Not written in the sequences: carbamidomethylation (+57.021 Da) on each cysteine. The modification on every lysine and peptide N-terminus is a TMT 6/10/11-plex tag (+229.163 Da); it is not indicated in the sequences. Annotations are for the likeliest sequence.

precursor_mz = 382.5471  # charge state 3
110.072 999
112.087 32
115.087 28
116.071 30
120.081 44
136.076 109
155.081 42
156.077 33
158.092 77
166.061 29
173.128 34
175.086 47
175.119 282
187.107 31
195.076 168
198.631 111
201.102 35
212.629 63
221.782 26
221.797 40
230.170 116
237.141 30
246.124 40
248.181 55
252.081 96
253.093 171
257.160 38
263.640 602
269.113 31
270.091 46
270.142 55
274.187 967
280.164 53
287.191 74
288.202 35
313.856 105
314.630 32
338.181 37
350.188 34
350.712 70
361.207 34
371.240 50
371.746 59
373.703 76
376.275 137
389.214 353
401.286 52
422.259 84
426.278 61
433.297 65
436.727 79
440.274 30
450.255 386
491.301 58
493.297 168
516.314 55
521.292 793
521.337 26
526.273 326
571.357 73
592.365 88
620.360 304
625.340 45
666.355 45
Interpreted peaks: {"y1 +R": 175.119, "y2 +V": 274.187, "y3 +D": 389.214, "y4 +H": 526.273, "y4++": 263.640, "y5 +V": 625.340, "b1 +G": 287.191, "b2 +Y": 450.255, "b3 +A": 521.292, "b4 +V": 620.360, "b6++ +HD": 436.727, "y1-NH3": 158.092, "y2-NH3": 257.160, "a2": 422.259, "a3": 493.297, "a4": 592.365, "int(HD)": 253.093, "imm(H)": 110.072, "imm(R-NH3)": 112.087, "imm(Y)": 136.076, "cleaved tag": 230.170}
Peptide: GYAVHDVR
P(correct): 99%
Calculated monoisotopic mass: 1144.6192 Da; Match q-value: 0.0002; Source protein: Elongation factor G (fusA, A0A6P1ZMF2); Position in protein: 558-565; Observed mass: 1144.619 Da; Residues whose order the peaks leave open: none

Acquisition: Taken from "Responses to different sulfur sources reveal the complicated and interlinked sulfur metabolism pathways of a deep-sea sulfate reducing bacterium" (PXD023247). Biological source: Oceanidesulfovibrio marinus. Sample conditions: run type: fraction series; strain: CS1; material: cells. Protease used: trypsin. The peptide ions were fragmented by HCD; the mass spectrometer was Q Exactive Plus.